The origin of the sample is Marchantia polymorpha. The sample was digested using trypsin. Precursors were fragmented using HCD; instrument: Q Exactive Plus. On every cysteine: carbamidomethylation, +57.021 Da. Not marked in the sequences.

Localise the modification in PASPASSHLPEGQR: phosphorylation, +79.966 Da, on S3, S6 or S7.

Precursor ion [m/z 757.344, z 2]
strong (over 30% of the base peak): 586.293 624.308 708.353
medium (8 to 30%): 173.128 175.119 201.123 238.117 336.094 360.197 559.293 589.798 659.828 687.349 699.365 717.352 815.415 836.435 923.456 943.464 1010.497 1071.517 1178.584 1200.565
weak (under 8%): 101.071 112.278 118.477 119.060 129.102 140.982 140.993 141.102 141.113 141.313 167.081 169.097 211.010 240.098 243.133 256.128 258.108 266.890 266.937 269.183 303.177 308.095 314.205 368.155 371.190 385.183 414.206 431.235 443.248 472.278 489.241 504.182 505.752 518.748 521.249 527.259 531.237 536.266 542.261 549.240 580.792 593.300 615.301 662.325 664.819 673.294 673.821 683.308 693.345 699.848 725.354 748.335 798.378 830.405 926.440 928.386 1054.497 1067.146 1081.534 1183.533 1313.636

What is seen for y11++ at 589.798, y9 at 1010.497 and y11 at 1178.584 fits S3 and does not fit S6. y11++ at 589.798, y9 at 1010.497 and y11 at 1178.584 will fit S3 but will not fit S7. The location is S3: PAS(+79.97)PASSHLPEGQR.

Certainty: 0.99
Interpreted peaks:
m/z 175.119: y1
m/z 303.177: y2
m/z 360.197: y3
m/z 489.241: y4
m/z 586.293: y5
m/z 836.435: y7
m/z 923.456: y8
m/z 1010.497: y9
m/z 505.752: y9++
m/z 1081.534: y10
m/z 1178.584: y11
m/z 589.798: y11++
m/z 673.294: y12++
m/z 169.097: b2
m/z 336.094: b3
m/z 504.182: b5
m/z 928.386: b9
m/z 580.792: y11-H2O++
m/z 624.308: y12-H3PO4++
m/z 659.828: y13-H3PO4++
m/z 238.117: b3-H3PO4
m/z 830.405: b9-H3PO4
m/z 141.102: a2
m/z 308.095: a3
m/z 708.353: precursor-H3PO4++
m/z 748.335: precursor-H2O++
m/z 256.128: internal PAS
m/z 593.300: internal PASSHL
m/z 101.071: imm Q